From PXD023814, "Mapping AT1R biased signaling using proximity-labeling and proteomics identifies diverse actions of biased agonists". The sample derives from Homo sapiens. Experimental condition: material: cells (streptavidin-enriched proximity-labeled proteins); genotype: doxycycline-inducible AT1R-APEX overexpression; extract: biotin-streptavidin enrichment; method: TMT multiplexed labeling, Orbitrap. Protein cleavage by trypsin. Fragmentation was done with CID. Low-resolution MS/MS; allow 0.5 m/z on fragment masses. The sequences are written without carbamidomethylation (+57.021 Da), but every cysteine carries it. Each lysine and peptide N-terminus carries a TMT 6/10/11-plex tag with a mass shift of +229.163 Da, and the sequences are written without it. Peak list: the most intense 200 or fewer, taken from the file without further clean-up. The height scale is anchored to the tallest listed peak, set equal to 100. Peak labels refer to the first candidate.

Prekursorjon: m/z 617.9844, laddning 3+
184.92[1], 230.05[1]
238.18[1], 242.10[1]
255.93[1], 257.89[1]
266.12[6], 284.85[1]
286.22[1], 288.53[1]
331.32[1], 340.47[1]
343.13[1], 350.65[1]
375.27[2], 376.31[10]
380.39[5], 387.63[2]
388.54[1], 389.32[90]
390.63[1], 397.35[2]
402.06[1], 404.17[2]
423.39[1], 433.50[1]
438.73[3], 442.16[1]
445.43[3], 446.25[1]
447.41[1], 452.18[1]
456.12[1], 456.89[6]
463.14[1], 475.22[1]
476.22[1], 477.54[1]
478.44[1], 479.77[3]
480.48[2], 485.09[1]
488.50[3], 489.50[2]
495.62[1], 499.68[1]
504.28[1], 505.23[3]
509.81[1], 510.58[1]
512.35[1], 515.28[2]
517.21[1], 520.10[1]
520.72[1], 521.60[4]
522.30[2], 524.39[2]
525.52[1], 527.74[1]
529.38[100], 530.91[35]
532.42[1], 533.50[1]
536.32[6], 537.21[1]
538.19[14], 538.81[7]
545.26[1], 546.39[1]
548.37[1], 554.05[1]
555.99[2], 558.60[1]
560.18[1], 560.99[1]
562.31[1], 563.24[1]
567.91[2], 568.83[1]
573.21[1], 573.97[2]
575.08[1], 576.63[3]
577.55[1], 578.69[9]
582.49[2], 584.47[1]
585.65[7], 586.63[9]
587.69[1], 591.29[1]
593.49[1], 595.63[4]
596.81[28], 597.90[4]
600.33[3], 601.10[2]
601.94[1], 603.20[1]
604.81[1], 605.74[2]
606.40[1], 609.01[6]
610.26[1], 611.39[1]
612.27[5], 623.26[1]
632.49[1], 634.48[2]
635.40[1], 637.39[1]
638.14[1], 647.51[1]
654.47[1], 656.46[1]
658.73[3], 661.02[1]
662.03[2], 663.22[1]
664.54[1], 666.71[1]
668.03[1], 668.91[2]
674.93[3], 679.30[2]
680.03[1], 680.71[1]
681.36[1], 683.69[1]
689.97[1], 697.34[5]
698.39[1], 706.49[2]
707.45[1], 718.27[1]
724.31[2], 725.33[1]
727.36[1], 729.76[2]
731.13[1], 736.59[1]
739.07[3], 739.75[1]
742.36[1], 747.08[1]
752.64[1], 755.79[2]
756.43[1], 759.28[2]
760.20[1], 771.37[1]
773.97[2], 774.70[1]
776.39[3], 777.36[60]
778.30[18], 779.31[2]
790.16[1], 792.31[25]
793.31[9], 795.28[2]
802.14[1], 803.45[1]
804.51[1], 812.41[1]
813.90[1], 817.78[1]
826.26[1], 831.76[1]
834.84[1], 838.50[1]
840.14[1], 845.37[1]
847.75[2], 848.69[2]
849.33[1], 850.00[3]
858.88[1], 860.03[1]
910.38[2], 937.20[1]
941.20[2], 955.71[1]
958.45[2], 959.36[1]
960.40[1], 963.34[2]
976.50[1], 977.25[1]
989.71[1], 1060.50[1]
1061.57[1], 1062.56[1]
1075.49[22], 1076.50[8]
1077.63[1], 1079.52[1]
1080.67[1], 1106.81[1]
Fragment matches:
m/z 376.31: y1
m/z 536.32: y2
m/z 777.36: y5
m/z 389.32: y5^2
m/z 438.73: y6^2
m/z 530.91: y8^2
m/z 505.23: b2
m/z 792.31: b5
m/z 445.43: b6^2
m/z 1075.49: b8
m/z 538.19: b8^2
m/z 586.63: b9^2
m/z 658.73: b11^2
m/z 958.45: b7-H2O
m/z 479.77: b7-H2O^2
m/z 529.38: b8-H2O^2
m/z 729.76: b12-H2O^2
m/z 537.21: y2 M+1
m/z 778.30: y5 M+1
m/z 793.31: b5 M+1
m/z 959.36: b7-H2O M+1
m/z 1076.50: b8 M+1
Proposed sequence: DCSSIPSVPGSCK
ID confidence: 99%
PTMs: only the fixed ones; Elemental formula: C71[13C]8H132N18[15N]2O26S2; Monoisotopic mass: 1850.9272 Da; Precursor mass error: +2.2 ppm; Intensity explained: 60%; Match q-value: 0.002; Protein match: Ephrin type-B receptor 2 (EPHB2, P29323); Measured neutral mass: 1850.931 Da